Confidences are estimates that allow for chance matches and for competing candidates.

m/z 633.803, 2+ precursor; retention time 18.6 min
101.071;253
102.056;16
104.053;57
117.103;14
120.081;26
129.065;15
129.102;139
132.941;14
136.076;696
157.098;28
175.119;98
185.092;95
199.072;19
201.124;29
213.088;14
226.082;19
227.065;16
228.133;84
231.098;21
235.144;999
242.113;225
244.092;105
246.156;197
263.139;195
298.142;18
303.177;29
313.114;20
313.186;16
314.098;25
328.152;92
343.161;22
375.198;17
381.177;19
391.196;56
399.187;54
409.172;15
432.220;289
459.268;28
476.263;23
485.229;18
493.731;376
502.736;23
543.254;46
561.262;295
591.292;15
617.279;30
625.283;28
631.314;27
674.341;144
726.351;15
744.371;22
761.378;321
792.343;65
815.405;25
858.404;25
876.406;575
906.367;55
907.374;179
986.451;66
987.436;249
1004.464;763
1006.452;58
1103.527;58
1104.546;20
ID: YVQDSLEGEAR 99%
Mods: none; Elemental formula: C53H83N15O21; Matched intensity: 79%; Source protein: Prolyl endopeptidase (PREP, P48147); Organism: Homo sapiens; Measured neutral mass: 1265.591 Da; Residues the ladder does not order: none
Matched peaks: {"235.14": "a2", "1004.46": "y9", "136.08": "imm(Y)", "876.41": "y8", "493.73": "y9-H2O^2", "761.38": "y7", "561.26": "y5", "432.22": "y4", "101.07": "imm(Q)", "987.44": "y9-NH3", "246.16": "y2", "263.14": "b2", "674.34": "y6", "244.09": "internal-QD", "175.12": "y1", "228.13": "internal-VQ", "986.45": "y9-H2O", "1103.53": "y10", "391.20": "b3", "543.25": "y5-H2O", "201.12": "internal-SL", "625.28": "prec-NH3^2", "502.74": "y9^2", "343.16": "internal-VQD", "375.20": "y3", "102.06": "imm(E)"}

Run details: Organism: Homo sapiens. Experimental condition: run type: fraction series; strain: Hep3B; material: cells; health: hepatocellular carcinoma; method: Q Exactive, data-dependent LC-MS/MS; fraction: fraction 16. Fragmentation type: HCD.